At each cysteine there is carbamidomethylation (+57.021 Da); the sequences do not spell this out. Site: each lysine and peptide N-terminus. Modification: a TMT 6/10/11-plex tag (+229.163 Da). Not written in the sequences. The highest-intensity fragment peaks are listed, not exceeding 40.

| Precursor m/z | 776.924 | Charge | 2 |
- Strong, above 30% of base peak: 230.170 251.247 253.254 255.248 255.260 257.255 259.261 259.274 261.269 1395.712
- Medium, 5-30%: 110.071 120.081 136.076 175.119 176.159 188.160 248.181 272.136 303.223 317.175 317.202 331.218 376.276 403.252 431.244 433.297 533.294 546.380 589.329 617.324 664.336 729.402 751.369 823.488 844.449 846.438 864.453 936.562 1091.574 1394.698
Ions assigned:
ion	m/z
tag ion	230.170
b5	751.369
y1	175.119
b6	864.453
b1	331.218
b3	533.294
y2-NH3	272.136
b6-H2O	846.438
a1	303.223
b4	664.336
Match: TMAMSLLTSVNR
Confidence: 0.90
Mods: only the fixed ones | Molecular formula: C62[13C]4H118N17[15N]O20S2 | Monoisotopic mass: 1551.8316 Da | Intensity explained: 19% | Bond coverage: 6 of 11 | Species: Mytilus galloprovincialis | Measured neutral mass: 1551.833 Da

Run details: Taxonomy: Mytilus galloprovincialis. Conditions of this sample: material: oocytes; multiplexed conditions: seawater control, DMSO 1.5 M, ethylene glycol 1.5 M, each cryoprotectant with flash freezing or monitored slow freezing; fraction: 8. The proteins were cleaved with trypsin. These spectra were measured on LTQ Orbitrap Elite.